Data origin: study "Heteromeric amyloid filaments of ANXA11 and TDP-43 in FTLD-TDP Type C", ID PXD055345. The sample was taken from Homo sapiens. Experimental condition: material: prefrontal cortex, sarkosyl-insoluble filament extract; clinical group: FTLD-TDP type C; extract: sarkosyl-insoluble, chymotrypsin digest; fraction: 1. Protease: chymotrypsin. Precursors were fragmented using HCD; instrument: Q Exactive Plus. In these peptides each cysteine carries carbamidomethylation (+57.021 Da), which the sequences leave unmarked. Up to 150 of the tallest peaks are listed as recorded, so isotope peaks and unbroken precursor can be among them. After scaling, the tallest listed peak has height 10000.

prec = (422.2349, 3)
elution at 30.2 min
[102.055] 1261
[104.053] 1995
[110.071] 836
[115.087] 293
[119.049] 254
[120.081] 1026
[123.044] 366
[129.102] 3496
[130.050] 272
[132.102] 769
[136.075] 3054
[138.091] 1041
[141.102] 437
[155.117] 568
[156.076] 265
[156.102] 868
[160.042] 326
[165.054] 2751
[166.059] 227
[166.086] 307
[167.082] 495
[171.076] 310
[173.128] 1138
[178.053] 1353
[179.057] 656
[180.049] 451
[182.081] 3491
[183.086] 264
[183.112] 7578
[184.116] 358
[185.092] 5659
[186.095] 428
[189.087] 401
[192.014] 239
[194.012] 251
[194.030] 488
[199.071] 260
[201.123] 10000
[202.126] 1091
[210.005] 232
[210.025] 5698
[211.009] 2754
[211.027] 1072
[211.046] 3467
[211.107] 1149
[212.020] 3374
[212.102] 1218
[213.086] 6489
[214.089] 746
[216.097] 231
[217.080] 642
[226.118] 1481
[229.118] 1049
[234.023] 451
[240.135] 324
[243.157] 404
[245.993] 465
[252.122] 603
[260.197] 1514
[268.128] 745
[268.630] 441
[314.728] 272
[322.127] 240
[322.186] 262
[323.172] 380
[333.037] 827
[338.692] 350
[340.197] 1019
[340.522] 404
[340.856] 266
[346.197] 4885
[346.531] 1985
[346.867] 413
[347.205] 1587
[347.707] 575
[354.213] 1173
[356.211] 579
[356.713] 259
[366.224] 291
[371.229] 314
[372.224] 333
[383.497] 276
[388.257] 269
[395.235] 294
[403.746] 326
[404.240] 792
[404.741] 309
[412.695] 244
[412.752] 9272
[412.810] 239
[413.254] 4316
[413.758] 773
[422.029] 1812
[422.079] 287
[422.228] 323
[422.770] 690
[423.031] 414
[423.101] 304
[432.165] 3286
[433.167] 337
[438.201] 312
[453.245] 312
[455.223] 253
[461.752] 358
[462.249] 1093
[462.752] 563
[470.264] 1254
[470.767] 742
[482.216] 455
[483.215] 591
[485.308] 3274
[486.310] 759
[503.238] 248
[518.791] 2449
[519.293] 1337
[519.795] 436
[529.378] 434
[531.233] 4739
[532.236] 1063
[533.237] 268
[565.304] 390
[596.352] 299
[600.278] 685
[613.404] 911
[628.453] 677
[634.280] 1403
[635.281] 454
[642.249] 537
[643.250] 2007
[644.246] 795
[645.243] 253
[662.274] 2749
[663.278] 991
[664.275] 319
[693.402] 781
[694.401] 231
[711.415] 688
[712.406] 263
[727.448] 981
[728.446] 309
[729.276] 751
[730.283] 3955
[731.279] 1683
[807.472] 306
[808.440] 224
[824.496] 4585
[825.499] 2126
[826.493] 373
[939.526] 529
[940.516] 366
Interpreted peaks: 132.102 y1 +L, 260.197 y2 +K, 388.257 y3 +Q, 485.308 y4 +P, 243.157 y4²⁺, 613.404 y5 +K, 727.448 y6 +N, 824.496 y7 +P, 412.752 y7²⁺, 939.526 y8 +D, 470.264 y8²⁺, 518.791 y9²⁺ +P, 346.197 y9³⁺, 229.118 b2 +EV, 371.229 y3-NH3, 807.472 y7-NH3, 404.240 y7-NH3²⁺, 461.752 y8-NH3²⁺, 211.107 b2-H2O, 634.280 b6-H2O, 102.055 a1, 201.123 a2, 340.197 int(PNK), 354.213 int(KPQ), 455.223 int(DPNK), 693.402 int(PNKPQK), 202.126 a2 M+1, 346.531 y9³⁺ M+1, 346.867 y9³⁺ M+2, 404.741 y7-NH3²⁺ M+1, 413.254 y7²⁺ M+1, 413.758 y7²⁺ M+2, 470.767 y8²⁺ M+1, 486.310 y4 M+1, 519.293 y9²⁺ M+1, 519.795 y9²⁺ M+2, 635.281 b6-H2O M+1, 694.401 int(PNKPQK) M+1, 728.446 y6 M+1, 825.499 y7 M+1
Proposed sequence: EVPDPNKPQKL
Assignment confidence: 0.99
Modifications: none | Molecular formula: C56H93N15O18 | Precursor error: +0.4 ppm | Protein: IQ motif and SEC7 domain-containing protein 1 (IQSEC1, Q6DN90) | Protein positions: 761-771 | Measured neutral mass: 1263.683 Da | Order not shown by the fragments: E1-V2